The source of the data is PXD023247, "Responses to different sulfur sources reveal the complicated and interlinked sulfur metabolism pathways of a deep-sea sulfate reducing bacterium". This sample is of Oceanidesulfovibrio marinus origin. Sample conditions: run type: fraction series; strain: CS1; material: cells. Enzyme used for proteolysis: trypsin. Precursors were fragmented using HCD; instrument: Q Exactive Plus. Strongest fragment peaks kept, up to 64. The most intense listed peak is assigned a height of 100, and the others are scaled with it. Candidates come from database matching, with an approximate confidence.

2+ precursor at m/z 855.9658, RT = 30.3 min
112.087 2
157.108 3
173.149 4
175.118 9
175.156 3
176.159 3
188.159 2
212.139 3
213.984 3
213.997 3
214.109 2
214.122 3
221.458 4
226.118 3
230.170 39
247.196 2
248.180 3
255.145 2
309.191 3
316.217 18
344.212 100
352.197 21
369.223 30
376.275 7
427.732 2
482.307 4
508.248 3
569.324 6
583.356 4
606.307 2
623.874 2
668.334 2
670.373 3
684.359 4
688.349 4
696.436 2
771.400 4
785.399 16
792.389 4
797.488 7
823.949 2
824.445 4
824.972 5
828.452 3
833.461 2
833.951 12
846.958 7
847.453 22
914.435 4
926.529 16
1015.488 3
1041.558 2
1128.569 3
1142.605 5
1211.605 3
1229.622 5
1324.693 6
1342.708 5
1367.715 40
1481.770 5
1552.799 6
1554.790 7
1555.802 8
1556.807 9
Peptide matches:
- (tmt)-NPQTDETITLPPR, 0.99
PTMs: a TMT 6/10/11-plex tag on the N-terminus
Formula: C71[13C]4H124N19[15N]O25
Monoisotopic mass: 1709.9151 Da
Error: +1.1 ppm
Matched intensity: 75%
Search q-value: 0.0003
Protein match: Integration host factor subunit alpha (DQK91_03770, A0A6P1ZKF7)
Protein positions: 67-79
Observed mass: 1709.917 Da
Interpreted peaks:
112.087 2 imm. R-NH3
157.108 3 y1-H2O+
173.149 4 none
175.118 9 y1+
175.156 3 none
176.159 3 none
188.159 2 none
212.139 3 none
213.984 3 none
213.997 3 none
214.109 2 none
214.122 3 none
221.458 4 none
226.118 3 int. PQ
230.170 39 intact tag
247.196 2 none
248.180 3 none
255.145 2 y2-NH3+
309.191 3 none
316.217 18 a1+
344.212 100 b1+
352.197 21 y3-NH3+
369.223 30 y3+
376.275 7 none
427.732 2 none
482.307 4 y4+
508.248 3 none
569.324 6 b3+
583.356 4 y5+
606.307 2 none
623.874 2 none
668.334 2 none
670.373 3 b4+
684.359 4 y12++
688.349 4 none
696.436 2 y6+
771.400 4 none
785.399 16 b5+
792.389 4 none
797.488 7 y7+
823.949 2 none
824.445 4 none
824.972 5 none
828.452 3 none
833.461 2 none
833.951 12 none
846.958 7 parent-H2O++
847.453 22 parent-NH3++
914.435 4 b6+
926.529 16 y8+
1015.488 3 b7+
1041.558 2 y9+
1128.569 3 b8+
1142.605 5 y10+
1211.605 3 b9-H2O+
1229.622 5 b9+
1324.693 6 b10-H2O+
1342.708 5 b10+
1367.715 40 y12+
1481.770 5 none
1552.799 6 none
1554.790 7 none
1555.802 8 none
1556.807 9 none